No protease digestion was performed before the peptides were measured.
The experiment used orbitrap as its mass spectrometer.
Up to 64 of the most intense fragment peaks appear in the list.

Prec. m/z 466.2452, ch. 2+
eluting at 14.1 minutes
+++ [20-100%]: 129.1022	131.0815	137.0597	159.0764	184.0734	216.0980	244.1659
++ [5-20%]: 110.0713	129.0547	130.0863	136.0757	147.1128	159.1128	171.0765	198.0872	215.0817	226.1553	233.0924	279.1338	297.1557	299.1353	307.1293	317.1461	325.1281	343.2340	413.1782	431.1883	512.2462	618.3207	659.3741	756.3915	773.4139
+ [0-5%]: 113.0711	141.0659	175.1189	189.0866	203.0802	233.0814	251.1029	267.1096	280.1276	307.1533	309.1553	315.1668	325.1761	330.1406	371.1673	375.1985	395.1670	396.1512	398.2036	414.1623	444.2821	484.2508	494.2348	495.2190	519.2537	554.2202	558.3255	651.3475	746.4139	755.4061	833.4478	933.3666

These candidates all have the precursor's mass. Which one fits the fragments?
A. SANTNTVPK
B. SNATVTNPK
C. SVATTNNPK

The answer is A, SANTNTVPK.

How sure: near certain
Assignments:
147.11  y1 +K
244.17  y2 +P
343.23  y3 +V
444.28  y4 +T
558.33  y5 +N
659.37  y6 +T
773.41  y7 +N
159.08  b2 +SA
129.10  y1-H2O
130.09  y1-NH3
226.16  y2-H2O
755.41  y7-H2O
756.39  y7-NH3
141.07  b2-H2O
131.08  a2
297.16  NTV-H2O internal
299.14  TNT-H2O internal
315.17  NTV internal
317.15  TNT internal
330.14  NTN internal
431.19  NTNT internal